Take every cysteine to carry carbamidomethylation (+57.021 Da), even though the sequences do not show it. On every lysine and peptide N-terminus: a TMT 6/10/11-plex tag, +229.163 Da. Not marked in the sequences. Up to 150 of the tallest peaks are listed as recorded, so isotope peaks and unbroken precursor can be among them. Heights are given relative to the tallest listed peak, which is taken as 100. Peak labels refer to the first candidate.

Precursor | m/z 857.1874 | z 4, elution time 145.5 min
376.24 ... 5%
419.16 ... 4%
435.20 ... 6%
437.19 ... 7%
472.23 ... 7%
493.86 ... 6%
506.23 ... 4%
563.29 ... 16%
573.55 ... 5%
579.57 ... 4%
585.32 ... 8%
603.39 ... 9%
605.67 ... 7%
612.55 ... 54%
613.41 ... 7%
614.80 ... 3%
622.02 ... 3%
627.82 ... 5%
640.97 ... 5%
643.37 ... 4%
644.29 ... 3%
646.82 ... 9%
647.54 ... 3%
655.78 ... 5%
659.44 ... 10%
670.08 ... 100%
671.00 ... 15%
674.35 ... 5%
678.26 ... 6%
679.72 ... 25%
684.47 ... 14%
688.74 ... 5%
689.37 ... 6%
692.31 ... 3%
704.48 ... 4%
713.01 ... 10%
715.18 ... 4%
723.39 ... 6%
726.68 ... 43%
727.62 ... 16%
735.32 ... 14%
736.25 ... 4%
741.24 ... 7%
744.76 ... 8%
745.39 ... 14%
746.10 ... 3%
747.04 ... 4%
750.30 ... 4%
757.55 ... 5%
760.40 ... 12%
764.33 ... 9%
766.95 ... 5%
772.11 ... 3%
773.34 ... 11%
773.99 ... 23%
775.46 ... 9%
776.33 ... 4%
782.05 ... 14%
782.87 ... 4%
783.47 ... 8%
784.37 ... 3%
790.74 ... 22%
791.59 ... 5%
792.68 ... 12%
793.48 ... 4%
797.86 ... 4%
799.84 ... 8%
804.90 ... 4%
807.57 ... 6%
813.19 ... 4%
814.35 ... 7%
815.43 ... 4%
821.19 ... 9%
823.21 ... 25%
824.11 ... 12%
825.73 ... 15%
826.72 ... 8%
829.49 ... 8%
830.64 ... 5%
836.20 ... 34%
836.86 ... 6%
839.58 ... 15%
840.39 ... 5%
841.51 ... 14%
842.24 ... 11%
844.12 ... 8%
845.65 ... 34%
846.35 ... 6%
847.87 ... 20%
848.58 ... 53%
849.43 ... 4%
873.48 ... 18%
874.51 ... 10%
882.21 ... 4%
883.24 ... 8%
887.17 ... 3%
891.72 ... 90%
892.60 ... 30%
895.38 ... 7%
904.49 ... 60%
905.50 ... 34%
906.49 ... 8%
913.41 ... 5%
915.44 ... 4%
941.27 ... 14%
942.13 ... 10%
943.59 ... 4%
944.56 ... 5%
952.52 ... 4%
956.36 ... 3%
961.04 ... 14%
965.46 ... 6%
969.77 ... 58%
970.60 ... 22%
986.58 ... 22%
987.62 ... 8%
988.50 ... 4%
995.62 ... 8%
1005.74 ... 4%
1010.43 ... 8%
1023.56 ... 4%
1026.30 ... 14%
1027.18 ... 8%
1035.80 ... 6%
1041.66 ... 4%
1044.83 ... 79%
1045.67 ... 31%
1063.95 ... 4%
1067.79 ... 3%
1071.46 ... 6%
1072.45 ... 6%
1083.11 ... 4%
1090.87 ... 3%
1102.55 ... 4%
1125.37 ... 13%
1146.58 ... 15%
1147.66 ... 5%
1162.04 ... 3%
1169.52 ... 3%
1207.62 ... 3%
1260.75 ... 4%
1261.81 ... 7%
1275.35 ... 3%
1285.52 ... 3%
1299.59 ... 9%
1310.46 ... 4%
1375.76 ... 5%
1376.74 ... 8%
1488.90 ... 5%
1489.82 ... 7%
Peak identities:
| m/z | ion |
|---|---|
| 376.24 | y(1) |
| 612.55 | y(9)^2 |
| 670.08 | y(10)^2 |
| 726.68 | y(11)^2 |
| 891.72 | y(14)^2 |
| 941.27 | y(15)^2 |
| 969.77 | y(16)^2 |
| 646.82 | y(16)^3 |
| 1026.30 | y(17)^2 |
| 684.47 | y(17)^3 |
| 841.51 | y(22)^3 |
| 472.23 | b(2) |
| 674.35 | b(4) |
| 775.46 | b(5) |
| 904.49 | b(6) |
| 1375.76 | b(11) |
| 1488.90 | b(12) |
| 823.21 | b(14)^2 |
| 1044.83 | b(18)^2 |
| 776.33 | b(5) iso1 |
| 905.50 | b(6) iso1 |
Possible identities: {"EITTTEPGSTEIGVSDQLDPQEGAHVEK": 0.99}
Monoisotopic mass: 3424.7251 Da
Intensity explained: 37%
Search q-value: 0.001
Protein's organism: Rattus norvegicus

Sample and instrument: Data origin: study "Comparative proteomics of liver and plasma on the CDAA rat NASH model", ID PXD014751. The sample analysed here came from Rattus norvegicus. The sample: strain: Han Wistar (RjHan:WI); time: 12 weeks on diet; diet: CDAA and CSAA animals mixed in one TMT plex. Digest: trypsin. Spectra from Orbitrap Fusion Lumos, fragmentation method CID. MS2 resolution: low (0.5 m/z tolerance).